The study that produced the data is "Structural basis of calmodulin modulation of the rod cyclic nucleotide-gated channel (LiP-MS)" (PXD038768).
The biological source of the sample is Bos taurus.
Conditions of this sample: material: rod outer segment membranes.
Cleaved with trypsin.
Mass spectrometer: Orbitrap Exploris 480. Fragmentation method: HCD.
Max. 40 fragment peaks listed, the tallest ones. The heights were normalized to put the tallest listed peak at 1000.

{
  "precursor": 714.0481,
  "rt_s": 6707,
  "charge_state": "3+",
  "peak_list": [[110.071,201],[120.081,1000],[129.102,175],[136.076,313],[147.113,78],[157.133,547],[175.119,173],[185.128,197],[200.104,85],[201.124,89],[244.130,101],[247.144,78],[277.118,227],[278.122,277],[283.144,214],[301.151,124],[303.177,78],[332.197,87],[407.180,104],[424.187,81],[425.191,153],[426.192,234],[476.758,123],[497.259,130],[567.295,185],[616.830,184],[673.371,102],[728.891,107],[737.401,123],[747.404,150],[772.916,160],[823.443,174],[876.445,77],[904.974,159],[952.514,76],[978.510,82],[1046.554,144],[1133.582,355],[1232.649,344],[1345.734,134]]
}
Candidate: AIFYTAQIVSGLEHLH(cam)QR (confidence 85%)
Mass error: -0.0 ppm; Matched intensity: 74%; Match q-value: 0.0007; Protein match: Rhodopsin kinase GRK1 (GRK1, P28327); Stretches of unproven order: A1-I2, G11-L12, H14-L15
Ion assignments: {"y1": 175.119, "y2": 303.177, "y3": 497.259, "y5": 747.404, "y6": 876.445, "y8": 1046.554, "y9": 1133.582, "y9++": 567.295, "y10": 1232.649, "y10++": 616.830, "y11": 1345.734, "y11++": 673.371, "y12++": 737.401, "y13++": 772.916, "y14++": 823.443, "y15++": 904.974, "y16++": 978.510, "b2": 185.128, "b3": 332.197, "y12-NH3++": 728.891, "a2": 157.133, "AQ internal": 200.104, "VSG internal": 244.130, "TAQ internal": 301.151, "imm. H": 110.071, "imm. F": 120.081, "imm. Y": 136.076}